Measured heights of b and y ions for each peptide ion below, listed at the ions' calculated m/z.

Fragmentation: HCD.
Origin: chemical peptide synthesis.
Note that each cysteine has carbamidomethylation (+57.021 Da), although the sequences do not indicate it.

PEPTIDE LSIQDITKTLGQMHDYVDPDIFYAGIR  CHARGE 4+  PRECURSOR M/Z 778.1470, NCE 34
175.119, 150 (y1)
201.123, 130 (b2)
288.203, 30 (y2)
290.166, 30 (y5++)
314.207, 10 (b3)
345.224, 290 (y3)
363.700, 40 (y6++)
416.262, 699 (y4)
442.266, 50 (b4)
526.282, 40 (y9++)
557.293, 110 (b5)
579.325, 999 (y5)
670.377, 40 (b6)
726.393, 989 (y6)
771.425, 30 (b7)
783.919, 30 (b14++)
839.477, 180 (y7)
841.433, 140 (b15++)
899.520, 20 (b8)
922.964, 120 (b16++)
954.504, 80 (y8)
972.498, 90 (b17++)
999.499, 20 (y26+++)
1000.567, 50 (b9)
1030.012, 390 (b18++)
1051.557, 120 (y9)
1078.538, 10 (b19++)
1113.651, 30 (b10)
1136.052, 350 (b20++)
1166.584, 30 (y10)
1192.594, 40 (b21++)
1220.602, 10 (y21++)
1265.652, 10 (y11)
1298.731, 20 (b12)
1428.716, 10 (y12)
1429.772, 30 (b13)
1566.831, 10 (b14)

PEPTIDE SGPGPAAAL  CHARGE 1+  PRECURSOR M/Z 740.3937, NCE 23
299.135, 20 (b4)
396.188, 30 (b5)
442.266, 280 (y5)
467.225, 180 (b6)
499.287, 30 (y6)
538.262, 649 (b7)
596.340, 999 (y7)
609.299, 729 (b8)
653.362, 40 (y8)

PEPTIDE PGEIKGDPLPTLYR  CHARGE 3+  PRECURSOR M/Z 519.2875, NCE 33
155.081, 40 (b2)
175.119, 40 (y1)
284.124, 90 (b3)
325.187, 270 (y5++)
338.182, 20 (y2)
349.179, 120 (b7++)
397.208, 70 (b4)
397.706, 200 (b8++)
451.266, 80 (y3)
454.248, 90 (b9++)
525.303, 20 (b5)
552.314, 170 (y4)
580.327, 20 (y10++)
582.325, 20 (b6)
649.367, 999 (y5)
697.352, 140 (b7)
729.901, 20 (y13++)
762.451, 20 (y6)
794.404, 50 (b8)
859.504, 80 (y7)
907.488, 60 (b9)
1031.552, 10 (y9)

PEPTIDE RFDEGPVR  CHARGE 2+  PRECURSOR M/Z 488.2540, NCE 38
175.119, 879 (y1)
419.204, 509 (b3)
428.262, 519 (y4)
548.246, 320 (b4)
557.304, 380 (y5)
605.268, 999 (b5)
672.331, 220 (y6)
819.400, 410 (y7)

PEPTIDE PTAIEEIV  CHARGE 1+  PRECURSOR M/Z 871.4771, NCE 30
199.108, 150 (b2)
270.145, 799 (b3)
383.229, 549 (b4)
512.271, 400 (b5)
641.314, 999 (b6)
754.398, 330 (b7)

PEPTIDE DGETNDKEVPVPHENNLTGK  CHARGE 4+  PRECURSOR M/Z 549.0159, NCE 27
147.113, 10 (y1)
173.056, 90 (b2)
204.134, 30 (y2)
302.098, 50 (b3)
305.182, 30 (y3)
402.547, 210 (y11+++)
445.180, 50 (b8++)
456.730, 60 (y8++)
494.715, 10 (b9++)
505.257, 999 (y9++)
521.283, 10 (y14+++)
554.791, 40 (y10++)
559.625, 20 (y15+++)
597.639, 70 (y16+++)
603.317, 719 (y11++)
631.322, 529 (y17+++)
646.352, 30 (y6)
652.852, 60 (y12++)
674.336, 320 (y18+++)
693.343, 230 (y19+++)
717.373, 10 (y13++)
760.311, 20 (b7)
775.394, 50 (y7)
889.353, 250 (b8)
912.453, 40 (y8)
988.422, 50 (b9)
1009.506, 200 (y9)

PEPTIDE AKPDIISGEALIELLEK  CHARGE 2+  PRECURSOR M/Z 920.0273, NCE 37
147.113, 428 (y1)
200.139, 464 (b2)
276.155, 500 (y2)
297.192, 36 (b3)
389.239, 500 (y3)
412.219, 178 (b4)
491.764, 36 (b10++)
502.324, 856 (y4)
525.303, 143 (b5)
548.306, 36 (b11++)
631.366, 749 (y5)
638.387, 107 (b6)
744.450, 464 (y6)
820.461, 36 (y15++)
857.534, 250 (y7)
911.483, 143 (b9)
928.571, 285 (y8)
982.520, 250 (b10)
1057.614, 107 (y9)
1095.604, 321 (b11)
1114.635, 464 (y10)
1201.667, 999 (y11)
1208.688, 36 (b12)
1314.751, 392 (y12)
1337.731, 107 (b13)
1427.836, 71 (y13)
1542.863, 107 (y14)
1639.915, 71 (y15)